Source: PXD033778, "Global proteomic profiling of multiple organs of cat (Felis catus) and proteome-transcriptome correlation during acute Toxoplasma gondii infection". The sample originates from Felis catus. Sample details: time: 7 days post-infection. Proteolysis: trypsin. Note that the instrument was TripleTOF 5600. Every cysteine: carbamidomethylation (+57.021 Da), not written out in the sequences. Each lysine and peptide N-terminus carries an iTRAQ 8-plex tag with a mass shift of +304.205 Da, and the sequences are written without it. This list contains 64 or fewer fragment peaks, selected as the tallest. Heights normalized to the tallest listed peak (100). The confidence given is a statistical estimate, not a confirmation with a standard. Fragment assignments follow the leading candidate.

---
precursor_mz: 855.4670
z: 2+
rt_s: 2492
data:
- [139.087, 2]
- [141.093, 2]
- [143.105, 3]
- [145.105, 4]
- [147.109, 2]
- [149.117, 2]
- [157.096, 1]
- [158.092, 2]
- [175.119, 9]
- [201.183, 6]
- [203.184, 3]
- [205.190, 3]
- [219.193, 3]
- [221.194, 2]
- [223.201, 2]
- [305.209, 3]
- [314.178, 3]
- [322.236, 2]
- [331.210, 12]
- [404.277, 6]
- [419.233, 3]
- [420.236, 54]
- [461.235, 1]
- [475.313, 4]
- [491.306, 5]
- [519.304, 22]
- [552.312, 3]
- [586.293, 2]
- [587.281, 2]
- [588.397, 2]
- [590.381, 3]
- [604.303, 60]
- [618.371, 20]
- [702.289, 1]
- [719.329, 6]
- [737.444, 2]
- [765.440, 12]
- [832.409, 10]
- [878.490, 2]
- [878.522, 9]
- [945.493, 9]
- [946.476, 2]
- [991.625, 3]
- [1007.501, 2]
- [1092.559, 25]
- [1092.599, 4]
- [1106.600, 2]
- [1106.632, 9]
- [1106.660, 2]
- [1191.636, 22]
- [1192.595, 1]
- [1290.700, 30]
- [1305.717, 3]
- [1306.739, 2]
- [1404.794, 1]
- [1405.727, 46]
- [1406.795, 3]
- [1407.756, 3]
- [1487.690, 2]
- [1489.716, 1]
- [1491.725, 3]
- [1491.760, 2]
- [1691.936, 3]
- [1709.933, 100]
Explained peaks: 175.12 is y1 +R, 331.21 is y3 +GV, 604.30 is y6 +GSE, 719.33 is y7 +D, 832.41 is y8 +I, 945.49 is y9 +L, 1092.56 is y10 +F, 1191.64 is y11 +V, 1290.70 is y12 +V, 420.24 is b1 +D, 519.30 is b2 +V, 618.37 is b3 +V, 765.44 is b4 +F, 878.52 is b5 +L, 1106.63 is b7 +ID, 158.09 is y1-NH3, 314.18 is y3-NH3, 586.29 is y6-H2O, 587.28 is y6-NH3, 491.31 is a2, 590.38 is a3, 737.44 is a4, 1709.93 is parent, 157.10 is internal GV, 305.21 is intact tag
Best candidate: DVVFLIDGSEGVR 99%
Elemental formula: C69[13C]7H124N19[15N]O24
Mass error: -6.3 ppm
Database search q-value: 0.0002
From protein: Collagen type VI alpha 3 chain (COL6A3, A0ABI7X184)
Position in protein: 823-835
Order not shown by the fragments: G8-E10, G11-V12